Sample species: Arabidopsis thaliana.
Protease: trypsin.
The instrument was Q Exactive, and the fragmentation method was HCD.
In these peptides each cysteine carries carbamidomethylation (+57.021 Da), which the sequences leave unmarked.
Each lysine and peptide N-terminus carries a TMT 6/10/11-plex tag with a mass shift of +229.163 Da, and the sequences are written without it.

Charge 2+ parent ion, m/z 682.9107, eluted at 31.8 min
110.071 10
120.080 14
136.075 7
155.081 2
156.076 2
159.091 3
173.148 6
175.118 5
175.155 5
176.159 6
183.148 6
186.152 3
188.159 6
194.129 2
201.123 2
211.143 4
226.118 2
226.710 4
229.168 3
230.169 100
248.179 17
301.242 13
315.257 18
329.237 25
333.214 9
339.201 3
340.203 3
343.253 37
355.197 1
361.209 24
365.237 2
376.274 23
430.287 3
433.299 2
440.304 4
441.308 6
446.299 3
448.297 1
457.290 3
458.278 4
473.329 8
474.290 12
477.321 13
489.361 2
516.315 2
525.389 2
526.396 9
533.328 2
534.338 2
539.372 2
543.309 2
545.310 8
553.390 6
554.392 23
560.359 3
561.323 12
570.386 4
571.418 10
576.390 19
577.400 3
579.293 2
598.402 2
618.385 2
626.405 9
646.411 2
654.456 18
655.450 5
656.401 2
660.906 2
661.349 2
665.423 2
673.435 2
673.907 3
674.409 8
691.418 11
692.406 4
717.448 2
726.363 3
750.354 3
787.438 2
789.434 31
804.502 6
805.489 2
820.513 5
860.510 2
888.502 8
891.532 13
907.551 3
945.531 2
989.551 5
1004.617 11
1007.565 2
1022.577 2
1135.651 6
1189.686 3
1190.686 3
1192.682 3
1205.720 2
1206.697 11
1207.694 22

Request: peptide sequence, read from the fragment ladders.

The uncharged mass of the precursor at m/z 682.9107 (2+) is 1363.807 Da.

Stepping through the y ions from the C-terminus, beginning from water plus a proton (19.018):
y1 376.274: +357.256 = K(+229.16)
y2 473.329: +97.055 = P
y3 560.359: +87.030 = S
y4 673.435: +113.076 = L/I
y5 820.513: +147.078 = F
y7 1022.577: +202.064 = a gap that could be A + M, or D + S
From the last y ion to the intact peptide (MH+): 342.24 = L/I with the terminal +229.16

Beginning at a proton (1.007), read the b ions from the N-terminus:
b1 343.253: +342.246 = L/I with the terminal +229.16
b2 430.287: +87.034 = S
b3 545.310: +115.023 = D
b 989.551: +444.241 = a gap, not read here
Delta mass, final b ion to full peptide (MH+ minus water): 357.25 = K(+229.16)

Peptide matched to the spectrum: ISDFLSPK, computed mass 1363.812 Da. The steps do not tell L from I, so the letters chosen there are not shown by the ladders.

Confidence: confident
What each peak is: 376.274: y1, 473.329: y2, 560.359: y3, 673.435: y4, 820.513: y5, 1022.577: y7, 343.253: b1, 430.287: b2, 545.310: b3, 989.551: b7, 655.450: y4-H2O, 656.401: y4-NH3, 787.438: b5-H2O, 315.257: a1, 673.907: parent-H2O++, 674.409: parent-NH3++, 120.080: imm. F, 230.169: whole tag